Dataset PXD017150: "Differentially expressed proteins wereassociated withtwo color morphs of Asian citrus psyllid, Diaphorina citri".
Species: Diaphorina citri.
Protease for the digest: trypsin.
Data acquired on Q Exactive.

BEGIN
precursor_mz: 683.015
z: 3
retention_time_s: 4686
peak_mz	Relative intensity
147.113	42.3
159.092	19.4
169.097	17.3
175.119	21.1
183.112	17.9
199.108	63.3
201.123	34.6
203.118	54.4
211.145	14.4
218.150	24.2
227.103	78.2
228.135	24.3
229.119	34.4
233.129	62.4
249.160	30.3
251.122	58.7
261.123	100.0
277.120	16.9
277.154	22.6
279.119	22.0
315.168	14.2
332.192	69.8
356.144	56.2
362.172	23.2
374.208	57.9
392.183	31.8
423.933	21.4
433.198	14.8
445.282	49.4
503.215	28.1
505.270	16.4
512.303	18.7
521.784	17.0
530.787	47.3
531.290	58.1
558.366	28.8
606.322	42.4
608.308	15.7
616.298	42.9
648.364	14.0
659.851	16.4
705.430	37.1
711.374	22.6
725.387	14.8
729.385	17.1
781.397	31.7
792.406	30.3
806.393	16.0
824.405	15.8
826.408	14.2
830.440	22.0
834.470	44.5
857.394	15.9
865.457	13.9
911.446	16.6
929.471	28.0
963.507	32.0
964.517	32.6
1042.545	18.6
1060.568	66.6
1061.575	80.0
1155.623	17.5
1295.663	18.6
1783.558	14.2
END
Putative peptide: FMTPYIAYPEEFLINAK (confidence 0.99)
Matched intensity: 51%
Bonds covered: 11 of 16
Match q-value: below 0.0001
Organism: Diaphorina citri
Precursor neutral mass: 2046.023 Da
Stretches of unproven order: F1-M2, T3-A7
Annotation:
| m/z | ion |
|---|---|
| 147.11 | y1+ |
| 201.12 | y2-NH3+ |
| 218.15 | y2+ |
| 251.12 | a2+ |
| 279.12 | b2+ |
| 315.17 | y3-NH3+ |
| 332.19 | y3+ |
| 356.14 | internal PEE |
| 362.17 | internal TPY |
| 374.21 | internal PYI |
| 445.28 | y4+ |
| 503.22 | internal PEEF |
| 521.78 | y9-H2O++ |
| 530.79 | y9++ |
| 531.29 | y9++ iso1 |
| 558.37 | y5+ |
| 608.31 | internal PYIAY |
| 616.30 | internal PEEFL |
| 705.43 | y6+ |
| 729.39 | internal PEEFLI |
| 806.39 | b7-H2O+ |
| 824.41 | b7+ |
| 834.47 | y7+ |
| 963.51 | y8+ |
| 964.52 | y8+ iso1 |
| 1042.55 | y9-H2O+ |
| 1060.57 | y9+ |
| 1061.58 | y9+ iso1 |